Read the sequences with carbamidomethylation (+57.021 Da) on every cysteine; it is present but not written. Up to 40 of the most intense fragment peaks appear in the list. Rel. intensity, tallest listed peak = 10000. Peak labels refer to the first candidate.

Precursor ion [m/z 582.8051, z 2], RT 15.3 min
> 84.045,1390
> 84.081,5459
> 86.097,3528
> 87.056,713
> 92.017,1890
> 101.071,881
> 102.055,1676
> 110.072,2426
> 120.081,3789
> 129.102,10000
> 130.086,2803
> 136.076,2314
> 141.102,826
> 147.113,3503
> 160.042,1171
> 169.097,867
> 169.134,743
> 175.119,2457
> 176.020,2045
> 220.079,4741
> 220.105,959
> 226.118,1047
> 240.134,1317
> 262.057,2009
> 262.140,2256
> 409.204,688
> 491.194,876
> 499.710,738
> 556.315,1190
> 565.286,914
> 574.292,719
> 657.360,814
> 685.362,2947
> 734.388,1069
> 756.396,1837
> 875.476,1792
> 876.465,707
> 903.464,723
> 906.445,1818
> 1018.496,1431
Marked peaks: 129.102 (y1-H2O); 84.081 (immonium K-NH3); 120.081 (immonium F); 147.113 (y1); 685.362 (b6); 130.086 (y1-NH3); 262.140 (y2); 756.396 (b7); 875.476 (a8); 102.055 (immonium E); 1018.496 (b9); 84.045 (immonium E-H2O); 556.315 (b5); 903.464 (b8); 574.292 (p-NH3^2); 87.056 (immonium N); 409.204 (y3)
Candidate sequences:
#1 RVSNVEAFDK | very strong
Theoretical neutral mass: 1163.5935 Da | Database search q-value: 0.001 | Protein: Myosin-A (MyoA, Q8IDR3) | Position in protein: 17-26 | Taxon: Plasmodium falciparum | Precursor neutral mass: 1163.596 Da | Order not fixed by the main ion series: R1-V5

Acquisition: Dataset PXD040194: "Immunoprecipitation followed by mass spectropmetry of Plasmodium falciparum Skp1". Sampled organism(s): Plasmodium falciparum 3D7. The study characterises Cullin-RING E3 ubiquitin ligases of the malaria parasite Plasmodium falciparum. Protein digestion was performed with trypsin. Note that the data were acquired on Q Exactive HF with HCD fragmentation.